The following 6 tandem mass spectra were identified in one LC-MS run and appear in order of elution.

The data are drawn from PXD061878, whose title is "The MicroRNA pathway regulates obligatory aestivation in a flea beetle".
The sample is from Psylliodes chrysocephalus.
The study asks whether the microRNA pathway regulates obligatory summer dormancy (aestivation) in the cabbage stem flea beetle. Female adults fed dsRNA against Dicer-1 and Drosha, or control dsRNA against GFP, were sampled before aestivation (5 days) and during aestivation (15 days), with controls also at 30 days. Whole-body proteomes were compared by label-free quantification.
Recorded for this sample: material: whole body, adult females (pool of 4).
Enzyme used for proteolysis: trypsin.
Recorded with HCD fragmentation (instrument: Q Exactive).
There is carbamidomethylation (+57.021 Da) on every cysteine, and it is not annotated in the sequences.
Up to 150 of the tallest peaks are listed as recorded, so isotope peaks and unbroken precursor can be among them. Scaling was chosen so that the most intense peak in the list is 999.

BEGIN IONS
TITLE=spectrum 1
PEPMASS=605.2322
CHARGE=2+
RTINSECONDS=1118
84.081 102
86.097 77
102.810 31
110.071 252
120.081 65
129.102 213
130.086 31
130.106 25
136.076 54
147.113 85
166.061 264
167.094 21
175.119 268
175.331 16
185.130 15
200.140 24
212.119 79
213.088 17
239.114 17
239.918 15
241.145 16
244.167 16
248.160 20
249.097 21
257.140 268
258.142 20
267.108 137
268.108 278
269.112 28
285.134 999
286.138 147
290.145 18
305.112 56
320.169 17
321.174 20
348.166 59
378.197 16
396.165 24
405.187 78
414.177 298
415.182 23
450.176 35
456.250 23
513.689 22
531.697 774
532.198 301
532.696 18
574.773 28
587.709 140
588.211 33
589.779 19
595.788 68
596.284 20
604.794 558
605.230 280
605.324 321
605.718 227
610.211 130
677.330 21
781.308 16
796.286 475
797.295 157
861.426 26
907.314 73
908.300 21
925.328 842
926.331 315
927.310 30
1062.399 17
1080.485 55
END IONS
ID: FHEWCCDR [0.99]
Modifications: only the fixed ones
Protein's organism: Psylliodes chrysocephalus
Stretches of unproven order: none
Peak assignments: 110.07 = Imm-H | 120.08 = Imm-F | 175.12 = y1 | 239.11 = internal HE-CO | 249.10 = internal HE-H2O | 257.14 = a2 | 258.14 = a2+i | 267.11 = internal HE | 285.13 = b2 | 286.14 = b2+i | 290.15 = y2 | 396.17 = b3-H2O | 414.18 = b3 | 415.18 = b3+i | 450.18 = y3 | 531.70 = y7^2 | 532.20 = y7^2+i | 532.70 = y7^2+2i | 605.23 = precursor^2 | 610.21 = y4 | 796.29 = y5 | 797.30 = y5+i | 907.31 = y6-H2O | 908.30 = y6-NH3 | 925.33 = y6 | 926.33 = y6+i

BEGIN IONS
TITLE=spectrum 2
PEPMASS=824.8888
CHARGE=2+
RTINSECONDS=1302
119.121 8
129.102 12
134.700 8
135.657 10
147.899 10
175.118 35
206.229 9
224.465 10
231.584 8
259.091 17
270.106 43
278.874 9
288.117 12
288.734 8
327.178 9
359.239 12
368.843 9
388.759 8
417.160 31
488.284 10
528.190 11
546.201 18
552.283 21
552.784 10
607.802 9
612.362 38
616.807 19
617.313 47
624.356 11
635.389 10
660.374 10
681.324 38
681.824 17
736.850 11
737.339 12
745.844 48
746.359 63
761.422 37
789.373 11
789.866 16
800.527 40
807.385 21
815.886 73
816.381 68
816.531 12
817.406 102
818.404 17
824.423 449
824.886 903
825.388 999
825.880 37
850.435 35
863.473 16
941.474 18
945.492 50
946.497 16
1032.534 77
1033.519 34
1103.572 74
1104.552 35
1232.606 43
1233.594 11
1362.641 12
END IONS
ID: ASEEEASKAEEELAR [0.99]
Modifications: none
Protein's organism: Psylliodes chrysocephalus
Stretches of unproven order: L13-A14
Peak assignments: 175.12 = y1 | 259.09 = internal EE | 270.11 = b3-H2O | 288.12 = b3 | 359.24 = y3 | 417.16 = b4 | 488.28 = y4 | 528.19 = b5-H2O | 546.20 = b5 | 552.28 = y10^2 | 552.78 = y10^2+i | 607.80 = y11-H2O^2 | 616.81 = y11^2 | 617.31 = y5 | 681.32 = y12^2 | 681.82 = y12^2+i | 736.85 = y13-H2O^2 | 737.34 = y13-NH3^2 | 745.84 = y13^2 | 746.36 = y6 | 789.37 = y14^2 | 815.89 = precursor-H2O^2 | 816.38 = precursor-H2O^2+i | 817.41 = y7 | 818.40 = y7+i | 824.89 = precursor^2 | 825.39 = precursor^2+i | 945.49 = y8 | 946.50 = y8+i | 1032.53 = y9 | 1103.57 = y10 | 1232.61 = y11

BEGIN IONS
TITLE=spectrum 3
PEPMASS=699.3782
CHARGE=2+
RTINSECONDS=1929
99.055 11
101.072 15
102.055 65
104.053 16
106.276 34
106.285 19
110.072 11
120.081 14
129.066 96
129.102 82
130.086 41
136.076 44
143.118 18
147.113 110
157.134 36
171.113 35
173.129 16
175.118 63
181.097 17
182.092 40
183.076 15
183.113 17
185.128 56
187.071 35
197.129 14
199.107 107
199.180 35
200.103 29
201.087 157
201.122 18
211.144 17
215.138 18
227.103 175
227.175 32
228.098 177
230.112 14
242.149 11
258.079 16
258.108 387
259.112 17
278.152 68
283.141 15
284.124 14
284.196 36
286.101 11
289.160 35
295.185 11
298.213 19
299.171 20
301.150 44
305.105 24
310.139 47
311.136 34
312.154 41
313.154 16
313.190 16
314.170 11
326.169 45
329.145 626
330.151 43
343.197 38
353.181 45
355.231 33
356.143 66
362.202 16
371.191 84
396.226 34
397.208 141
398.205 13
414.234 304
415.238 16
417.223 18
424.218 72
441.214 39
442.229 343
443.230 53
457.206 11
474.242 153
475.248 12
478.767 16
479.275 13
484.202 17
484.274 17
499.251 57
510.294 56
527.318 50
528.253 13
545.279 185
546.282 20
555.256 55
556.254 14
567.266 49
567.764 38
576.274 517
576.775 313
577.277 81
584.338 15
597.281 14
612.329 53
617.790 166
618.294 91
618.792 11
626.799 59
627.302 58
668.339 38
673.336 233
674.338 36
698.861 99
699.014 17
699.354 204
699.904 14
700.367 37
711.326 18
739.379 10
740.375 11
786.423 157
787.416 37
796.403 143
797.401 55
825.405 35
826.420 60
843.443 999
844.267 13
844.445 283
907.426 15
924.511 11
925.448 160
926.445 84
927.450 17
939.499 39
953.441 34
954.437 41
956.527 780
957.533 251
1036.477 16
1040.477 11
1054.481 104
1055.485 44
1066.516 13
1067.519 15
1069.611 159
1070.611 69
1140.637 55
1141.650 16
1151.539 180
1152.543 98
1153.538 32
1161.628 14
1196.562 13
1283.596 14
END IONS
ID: AGEAIIGLQAGQNR [0.99]
Modifications: none
Protein's organism: Psylliodes chrysocephalus
Stretches of unproven order: A1-G2
Peak assignments: 101.07 = a2 | 102.06 = Imm-E | 129.07 = b2 | 143.12 = internal IG-CO | 157.13 = internal AI-CO | 171.11 = internal IG | 175.12 = y1 | 183.08 = internal EA-H2O | 185.13 = internal AI | 187.07 = internal GE | 199.18 = internal II-CO | 200.10 = internal QA | 201.09 = internal EA | 227.18 = internal II | 230.11 = a3 | 242.15 = internal LQ | 258.11 = b3 | 259.11 = b3+i | 284.20 = internal IIG | 289.16 = y2 | 298.21 = internal AII | 299.17 = internal GLQ | 301.15 = a4 | 311.14 = b4-H2O | 314.17 = internal EAI | 329.15 = b4 | 330.15 = b4+i | 355.23 = internal AIIG | 371.19 = internal GEAI | 414.23 = a5 | 415.24 = a5+i | 417.22 = y3 | 424.22 = b5-H2O | 442.23 = b5 | 443.23 = b5+i | 474.24 = y4 | 475.25 = y4+i | 478.77 = y9^2 | 528.25 = y5-NH3 | 545.28 = y5 | 546.28 = y5+i | 584.34 = a7 | 612.33 = b7 | 673.34 = y6 | 674.34 = y6+i | 786.42 = y7 | 826.42 = y8-NH3 | 843.44 = y8 | 844.45 = y8+i | 924.51 = b10 | 939.50 = y9-NH3 | 956.53 = y9 | 957.53 = y9+i | 1069.61 = y10 | 1070.61 = y10+i

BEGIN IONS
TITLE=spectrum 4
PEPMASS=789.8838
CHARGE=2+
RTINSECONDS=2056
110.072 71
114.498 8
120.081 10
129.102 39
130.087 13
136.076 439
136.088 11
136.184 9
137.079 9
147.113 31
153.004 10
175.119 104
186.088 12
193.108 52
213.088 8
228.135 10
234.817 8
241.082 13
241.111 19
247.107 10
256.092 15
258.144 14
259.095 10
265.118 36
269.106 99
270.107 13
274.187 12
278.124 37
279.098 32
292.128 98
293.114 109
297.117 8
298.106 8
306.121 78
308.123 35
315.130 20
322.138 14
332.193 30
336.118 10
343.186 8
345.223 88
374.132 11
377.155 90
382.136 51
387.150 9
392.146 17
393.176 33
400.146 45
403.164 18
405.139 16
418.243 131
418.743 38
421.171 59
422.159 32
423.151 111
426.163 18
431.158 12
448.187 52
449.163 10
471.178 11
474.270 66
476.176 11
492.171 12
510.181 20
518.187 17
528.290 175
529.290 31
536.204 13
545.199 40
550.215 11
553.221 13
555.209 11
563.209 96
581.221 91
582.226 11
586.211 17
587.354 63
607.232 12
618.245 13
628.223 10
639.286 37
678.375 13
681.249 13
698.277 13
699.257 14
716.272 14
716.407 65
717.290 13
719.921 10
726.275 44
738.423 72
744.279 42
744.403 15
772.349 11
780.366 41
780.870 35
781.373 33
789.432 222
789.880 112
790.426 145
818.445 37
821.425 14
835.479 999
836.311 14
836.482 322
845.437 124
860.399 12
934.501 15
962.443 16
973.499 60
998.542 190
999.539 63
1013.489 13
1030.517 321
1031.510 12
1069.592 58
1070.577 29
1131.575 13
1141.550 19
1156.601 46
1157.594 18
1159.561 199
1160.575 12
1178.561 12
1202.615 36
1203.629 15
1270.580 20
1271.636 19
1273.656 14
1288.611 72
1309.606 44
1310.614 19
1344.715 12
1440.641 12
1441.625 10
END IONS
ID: SGYDSAYPPLPQQR [0.99]
Modifications: none
Protein's organism: Psylliodes chrysocephalus
Stretches of unproven order: S1-Y3, P9-L10, P11-Q13
Peak assignments: 136.08 = Imm-Y | 137.08 = Imm-Y+i | 175.12 = y1 | 279.10 = internal YD | 308.12 = b3 | 322.14 = internal SAY | 336.12 = internal GYD | 405.14 = b4-H2O | 418.24 = y7^2 | 418.74 = y7^2+i | 423.15 = b4 | 492.17 = b5-H2O | 510.18 = b5 | 528.29 = y4 | 529.29 = y4+i | 553.22 = a6 | 563.21 = b6-H2O | 581.22 = b6 | 582.23 = b6+i | 726.28 = b7-H2O | 738.42 = y6 | 744.28 = b7 | 789.88 = precursor^2 | 818.45 = y7-NH3 | 835.48 = y7 | 836.48 = y7+i | 998.54 = y8 | 999.54 = y8+i | 1156.60 = y10 | 1157.59 = y10+i | 1271.64 = y11

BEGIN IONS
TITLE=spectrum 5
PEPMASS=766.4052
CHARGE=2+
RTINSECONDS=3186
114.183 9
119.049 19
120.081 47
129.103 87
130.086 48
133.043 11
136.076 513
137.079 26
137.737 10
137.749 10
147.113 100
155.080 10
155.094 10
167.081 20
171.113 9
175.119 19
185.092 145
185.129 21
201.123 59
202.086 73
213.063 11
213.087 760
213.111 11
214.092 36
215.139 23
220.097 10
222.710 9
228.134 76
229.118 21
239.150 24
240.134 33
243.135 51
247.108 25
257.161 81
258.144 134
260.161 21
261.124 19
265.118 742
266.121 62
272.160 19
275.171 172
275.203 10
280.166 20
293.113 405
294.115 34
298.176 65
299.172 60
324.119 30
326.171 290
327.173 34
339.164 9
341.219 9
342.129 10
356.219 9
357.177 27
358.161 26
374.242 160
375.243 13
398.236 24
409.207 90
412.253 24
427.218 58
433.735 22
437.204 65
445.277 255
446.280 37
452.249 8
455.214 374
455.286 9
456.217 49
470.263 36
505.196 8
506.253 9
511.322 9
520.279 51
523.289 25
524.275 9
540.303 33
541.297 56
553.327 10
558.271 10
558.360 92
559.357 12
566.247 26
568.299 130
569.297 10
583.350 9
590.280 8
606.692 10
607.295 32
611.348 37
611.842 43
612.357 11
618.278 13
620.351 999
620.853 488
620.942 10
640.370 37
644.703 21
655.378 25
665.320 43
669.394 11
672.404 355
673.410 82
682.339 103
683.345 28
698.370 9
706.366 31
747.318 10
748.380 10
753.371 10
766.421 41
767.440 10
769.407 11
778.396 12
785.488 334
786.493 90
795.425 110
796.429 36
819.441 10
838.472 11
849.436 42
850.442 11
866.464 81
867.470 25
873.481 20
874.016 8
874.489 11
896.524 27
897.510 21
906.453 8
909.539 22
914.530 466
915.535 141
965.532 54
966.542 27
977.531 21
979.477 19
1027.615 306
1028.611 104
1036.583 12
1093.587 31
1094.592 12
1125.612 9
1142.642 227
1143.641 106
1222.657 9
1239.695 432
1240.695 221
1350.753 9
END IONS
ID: YEPDIEINIAVQK [0.99]
Modifications: none
Protein's organism: Psylliodes chrysocephalus
Stretches of unproven order: Y1-E2
Peak assignments: 129.10 = y1-H2O | 130.09 = y1-NH3 | 136.08 = Imm-Y | 137.08 = Imm-Y+i | 147.11 = y1 | 171.11 = internal AV | 185.09 = internal PD-CO | 185.13 = internal IA | 201.12 = internal DI-CO | 213.09 = internal PD | 214.09 = internal PD+i | 215.14 = internal IE-CO | 228.13 = internal IN | 229.12 = internal DI | 243.14 = internal IE | 257.16 = y2-H2O | 258.14 = y2-NH3 | 265.12 = a2 | 266.12 = a2+i | 275.17 = y2 | 293.11 = b2 | 294.12 = b2+i | 299.17 = internal NIA | 324.12 = internal EPD-H2O | 326.17 = internal PDI | 327.17 = internal PDI+i | 339.16 = internal EIN-H2O | 341.22 = internal INI | 342.13 = internal EPD | 356.22 = internal IEI | 357.18 = internal EIN | 358.16 = internal DIE | 374.24 = y3 | 375.24 = y3+i | 412.25 = internal INIA | 445.28 = y4 | 446.28 = y4+i | 455.21 = internal EPDI | 456.22 = internal EPDI+i | 470.26 = internal IEIN | 505.20 = b4 | 558.36 = y5 | 568.30 = internal PDIEI | 590.28 = a5 | 611.35 = y11-H2O^2 | 611.84 = y11-NH3^2 | 618.28 = b5 | 620.35 = y11^2 | 620.85 = y11^2+i | 655.38 = y6-NH3 | 672.40 = y6 | 673.41 = y6+i | 682.34 = internal PDIEIN | 683.35 = internal PDIEIN+i | 747.32 = b6 | 785.49 = y7 | 786.49 = y7+i | 896.52 = y8-H2O | 897.51 = y8-NH3 | 914.53 = y8 | 915.54 = y8+i | 1027.62 = y9 | 1028.61 = y9+i | 1125.61 = y10-NH3 | 1142.64 = y10 | 1143.64 = y10+i | 1222.66 = y11-NH3 | 1239.70 = y11 | 1240.70 = y11+i

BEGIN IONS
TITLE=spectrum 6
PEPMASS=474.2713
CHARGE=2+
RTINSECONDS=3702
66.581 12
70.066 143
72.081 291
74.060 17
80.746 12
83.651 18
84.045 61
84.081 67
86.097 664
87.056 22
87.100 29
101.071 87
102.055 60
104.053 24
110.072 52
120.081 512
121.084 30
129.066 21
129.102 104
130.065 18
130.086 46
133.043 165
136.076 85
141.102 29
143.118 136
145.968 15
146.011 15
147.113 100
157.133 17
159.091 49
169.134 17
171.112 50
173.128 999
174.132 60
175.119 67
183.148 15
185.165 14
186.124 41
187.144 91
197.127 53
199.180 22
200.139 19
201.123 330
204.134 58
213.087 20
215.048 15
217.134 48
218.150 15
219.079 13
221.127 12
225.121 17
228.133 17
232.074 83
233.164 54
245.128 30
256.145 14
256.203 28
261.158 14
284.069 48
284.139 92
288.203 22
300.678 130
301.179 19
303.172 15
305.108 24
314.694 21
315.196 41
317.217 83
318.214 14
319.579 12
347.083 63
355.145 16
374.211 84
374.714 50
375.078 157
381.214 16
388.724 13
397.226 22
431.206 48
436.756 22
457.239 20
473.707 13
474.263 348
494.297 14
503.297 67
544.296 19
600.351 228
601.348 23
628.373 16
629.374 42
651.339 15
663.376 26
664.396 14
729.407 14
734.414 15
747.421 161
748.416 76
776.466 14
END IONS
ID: SIFPWIGK [0.99]
Modifications: none
Protein's organism: Psylliodes chrysocephalus
Stretches of unproven order: S1-I2
Peak assignments: 70.07 = Imm-P | 84.08 = Imm-K-NH3 | 86.10 = Imm-L/I | 87.10 = Imm-L/I+i | 120.08 = Imm-F | 121.08 = Imm-F+i | 129.10 = y1-H2O | 130.09 = y1-NH3 | 143.12 = internal IG-CO | 147.11 = y1 | 159.09 = Imm-W | 171.11 = internal IG | 173.13 = a2 | 174.13 = a2+i | 186.12 = y2-H2O | 201.12 = b2 | 204.13 = y2 | 217.13 = internal FP-CO | 233.16 = internal IF-CO | 245.13 = internal FP | 256.15 = internal PW-CO | 261.16 = internal IF | 284.14 = internal PW | 300.68 = y5^2 | 301.18 = y5^2+i | 317.22 = y3 | 374.21 = y6^2 | 374.71 = y6^2+i | 397.23 = internal PWI | 431.21 = internal FPW | 503.30 = y4 | 600.35 = y5 | 747.42 = y6